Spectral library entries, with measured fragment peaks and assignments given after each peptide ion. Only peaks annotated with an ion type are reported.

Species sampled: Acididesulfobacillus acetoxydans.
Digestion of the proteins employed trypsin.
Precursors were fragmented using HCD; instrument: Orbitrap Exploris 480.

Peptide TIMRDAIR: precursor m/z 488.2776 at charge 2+
104.05 107 immonium M
112.09 52 immonium R-NH3
158.09 104 y1-NH3
175.12 836 y1
187.15 999 a2
215.14 219 b2
359.24 463 y3
381.21 79 y6++
457.25 54 y4-NH3
474.27 167 y4
479.27 240 precursor-H2O++
479.76 198 precursor-NH3++
502.28 50 b4
613.34 171 y5-NH3
617.31 459 b5
688.35 225 b6
744.38 857 y6-NH3
801.43 414 b7
Chance of being right: 98%

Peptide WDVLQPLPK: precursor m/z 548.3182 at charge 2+
101.07 65 immonium Q
129.10 468 y1-H2O
130.09 88 y1-NH3
147.11 194 y1
159.09 972 immonium W
226.16 111 y2-H2O
242.15 123 int LQ
244.17 999 y2
302.11 506 b2
339.20 122 int LQP
401.18 162 b3
454.31 594 y4
539.80 355 precursor-NH3++
565.34 252 y5-NH3
582.36 162 y5
625.30 152 b5-NH3
695.45 470 y6
794.52 573 y7
909.55 692 y8
Chance of being right: 99%

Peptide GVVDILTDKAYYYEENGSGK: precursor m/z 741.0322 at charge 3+
129.10 999 a2
136.08 924 immonium Y
157.10 358 b2
201.13 74 int DI-CO
204.14 108 y2
215.10 123 int VD
229.12 95 int DI
244.13 82 int DK
256.17 116 b3
328.19 84 int VDI
345.18 67 int TDK
348.19 110 y4
371.19 181 b4
443.26 80 int DILT
458.27 68 int LTDK
462.23 122 y5
484.28 141 b5
591.27 163 y6
704.83 71 y12++
720.32 292 y7
812.86 149 y14++
869.41 244 y15++
883.38 369 y8
925.95 146 y16++
983.46 248 y17++
1012.57 121 b10
1033.00 163 y18++
1046.45 331 y9
1175.62 113 b11
1209.50 188 y10
1280.54 198 y11
Chance of being right: 99%

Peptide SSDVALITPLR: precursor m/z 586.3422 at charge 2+
147.08 68 a2
157.13 347 int AL-CO
175.07 64 b2
175.12 183 y1
185.13 192 int AL
187.11 111 int DV-CO
215.10 67 int DV
272.09 263 b3-H2O
286.14 88 int DVA
290.10 510 b3
361.18 164 a4
368.23 98 y3-NH3
385.26 168 y3
389.17 114 b4
432.21 64 a5
442.20 84 b5-H2O
460.20 140 b5
486.31 574 y4
573.30 62 b6
599.39 672 y5
712.48 702 y6
783.51 999 y7
787.43 114 b8
882.59 103 y8
997.62 121 y9
Chance of being right: 99%

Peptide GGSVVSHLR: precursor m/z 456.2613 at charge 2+
110.07 72 immonium H
115.05 36 b2
158.09 38 y1-NH3
159.11 110 int SV-CO
175.12 173 y1
184.07 56 b3-H2O
187.11 45 int SV
202.08 163 b3
225.10 34 int SH
273.16 114 a4
283.14 145 b4-H2O
288.20 84 y2
301.15 100 b4
306.19 121 y5++
355.72 112 y6++
390.23 68 y7-H2O++
399.24 193 y7++
425.26 141 y3
427.75 70 y8++
512.30 722 y4
611.37 999 y5
710.43 161 y6
797.46 50 y7
Chance of being right: 99%